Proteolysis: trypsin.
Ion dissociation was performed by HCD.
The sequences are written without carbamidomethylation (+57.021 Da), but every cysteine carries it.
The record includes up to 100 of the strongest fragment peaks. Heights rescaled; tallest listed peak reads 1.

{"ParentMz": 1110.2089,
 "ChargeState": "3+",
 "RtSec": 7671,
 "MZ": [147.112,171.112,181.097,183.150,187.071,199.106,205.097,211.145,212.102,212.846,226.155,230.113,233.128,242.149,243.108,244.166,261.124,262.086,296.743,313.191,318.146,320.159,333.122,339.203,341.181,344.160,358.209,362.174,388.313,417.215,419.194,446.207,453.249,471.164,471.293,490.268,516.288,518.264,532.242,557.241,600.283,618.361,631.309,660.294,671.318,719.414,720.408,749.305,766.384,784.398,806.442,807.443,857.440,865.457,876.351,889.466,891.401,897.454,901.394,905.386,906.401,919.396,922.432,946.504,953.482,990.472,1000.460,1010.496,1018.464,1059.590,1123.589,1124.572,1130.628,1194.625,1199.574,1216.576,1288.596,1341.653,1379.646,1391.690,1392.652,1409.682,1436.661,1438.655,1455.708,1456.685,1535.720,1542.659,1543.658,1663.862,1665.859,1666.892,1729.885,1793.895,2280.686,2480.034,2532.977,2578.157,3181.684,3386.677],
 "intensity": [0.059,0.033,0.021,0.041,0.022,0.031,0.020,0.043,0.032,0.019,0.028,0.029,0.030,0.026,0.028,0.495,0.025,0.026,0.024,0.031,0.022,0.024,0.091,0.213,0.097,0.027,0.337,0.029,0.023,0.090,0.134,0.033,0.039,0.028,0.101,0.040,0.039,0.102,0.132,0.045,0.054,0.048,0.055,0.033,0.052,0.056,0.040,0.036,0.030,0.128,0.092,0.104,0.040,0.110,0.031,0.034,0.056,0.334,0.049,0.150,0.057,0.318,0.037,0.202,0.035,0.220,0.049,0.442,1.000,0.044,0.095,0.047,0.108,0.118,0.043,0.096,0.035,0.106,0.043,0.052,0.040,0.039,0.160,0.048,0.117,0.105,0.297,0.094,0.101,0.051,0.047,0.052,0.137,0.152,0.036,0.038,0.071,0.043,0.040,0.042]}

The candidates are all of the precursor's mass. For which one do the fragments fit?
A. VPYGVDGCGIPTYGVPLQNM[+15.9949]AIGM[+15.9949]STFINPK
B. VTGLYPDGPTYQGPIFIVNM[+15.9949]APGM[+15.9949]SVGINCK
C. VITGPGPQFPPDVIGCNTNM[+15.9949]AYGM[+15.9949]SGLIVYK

VPYGVDGCGIPTYGVPLQNM[+15.9949]AIGM[+15.9949]STFINPK, labeled A. Matching the b and y ions to the spectrum gives 26 for A, 2 for B and 2 for C.

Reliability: 99%
Explained peaks:
- y1 +K, 147.112
- y2 +P, 244.166
- y3 +N, 358.209
- y4 +I, 471.293
- y5 +F, 618.361
- y6 +T, 719.414
- y7 +S, 806.442
- y8 +M[+15.9949], 953.482
- y9 +G, 1010.496
- y10 +I, 1123.589
- y11 +A, 1194.625
- y12 +M[+15.9949], 1341.653
- y12^2, 671.318
- y13 +N, 1455.708
- y16 +PLQ, 1793.895
- y16^2, 897.454
- y27^2, 1456.685
- b4, 417.215
- b5 +V, 516.288
- b6 +D, 631.309
- b9 +GCG, 905.386
- b10 +I, 1018.464
- b12 +PT, 1216.576
- b13 +Y, 1379.646
- b14 +G, 1436.661
- b15 +V, 1535.720
- y2-H2O, 226.155
- y3-NH3, 341.181
- y9-CH4SO, 946.504
- y10-CH4SO, 1059.590
- y11-CH4SO, 1130.628
- y13-NH3, 1438.655
- y16-CH4SO^2, 865.457
- b10-H2O, 1000.460
- a10, 990.472
- int(GI), 171.112
- int(PT-H2O), 181.097
- int(IP-CO), 183.150
- int(PT), 199.106
- int(IP), 211.145
- int(NP), 212.102
- int(PY-CO), 233.128
- int(LQ), 242.149
- int(QN), 243.108
- int(PY), 261.124
- int(NM[+15.9949]), 262.086
- int(PYG), 318.146
- int(YGV), 320.159
- int(NM[+15.9949]A), 333.122
- int(PLQ), 339.203
- int(PTY-H2O), 344.160
- int(PTY), 362.174
- int(PTYG), 419.194
- int(NM[+15.9949]AI), 446.207
- int(PLQN), 453.249
- int(PTYGV), 518.264
- int(PYGVD), 532.242
- int(PLQNM[+15.9949]), 600.283